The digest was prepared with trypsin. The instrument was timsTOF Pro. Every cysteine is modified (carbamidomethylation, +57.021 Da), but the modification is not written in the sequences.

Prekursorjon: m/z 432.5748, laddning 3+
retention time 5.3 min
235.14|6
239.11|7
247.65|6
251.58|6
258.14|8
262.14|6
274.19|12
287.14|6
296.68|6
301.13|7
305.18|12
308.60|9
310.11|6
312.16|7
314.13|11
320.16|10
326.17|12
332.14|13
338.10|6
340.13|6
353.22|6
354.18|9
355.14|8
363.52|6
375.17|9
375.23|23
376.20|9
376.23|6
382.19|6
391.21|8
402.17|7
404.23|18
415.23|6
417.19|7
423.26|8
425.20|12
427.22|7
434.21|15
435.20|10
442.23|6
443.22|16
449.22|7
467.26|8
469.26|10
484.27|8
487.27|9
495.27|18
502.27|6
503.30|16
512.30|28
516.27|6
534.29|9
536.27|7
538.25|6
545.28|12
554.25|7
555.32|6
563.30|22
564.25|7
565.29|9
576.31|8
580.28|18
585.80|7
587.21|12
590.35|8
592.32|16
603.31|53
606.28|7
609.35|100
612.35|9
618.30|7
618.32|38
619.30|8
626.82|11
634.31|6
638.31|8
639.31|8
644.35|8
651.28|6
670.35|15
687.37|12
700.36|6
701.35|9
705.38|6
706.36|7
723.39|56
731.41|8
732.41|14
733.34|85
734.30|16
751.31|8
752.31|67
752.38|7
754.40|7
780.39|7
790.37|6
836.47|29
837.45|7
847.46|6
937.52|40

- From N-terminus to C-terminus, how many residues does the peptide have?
  Its length is 11 residues.

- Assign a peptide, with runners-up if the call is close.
  KTETLNPHTVR
How sure: very high, 99%

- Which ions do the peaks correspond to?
  y4-H2O++ 247.65, y2 274.19, y5++ 305.18, int. TET-H2O 314.13, int. TET 332.14, y3 375.23, b4-H2O 442.23, b4-NH3 443.22, y8++ 469.26, y4-NH3 495.27, y4 512.30, y5-NH3 592.32, y5 609.35, b6 687.37, y6-H2O 705.38, y6-NH3 706.36, y6 723.39, y7 836.47, y8 937.52

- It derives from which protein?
  Ig-like domain-containing protein (EDS130_LOCUS40038, A0A815Q749, Adineta ricciae), residues 1353 to 1363; number of other genes with the same peptide: 2.

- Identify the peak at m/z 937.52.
  The peak at m/z 937.52 is y8: the last 8 residues (TLNPHTVR), charge 1+.

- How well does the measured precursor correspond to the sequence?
  The calculated value is m/z 432.5737, and the resulting error is +2.5 ppm.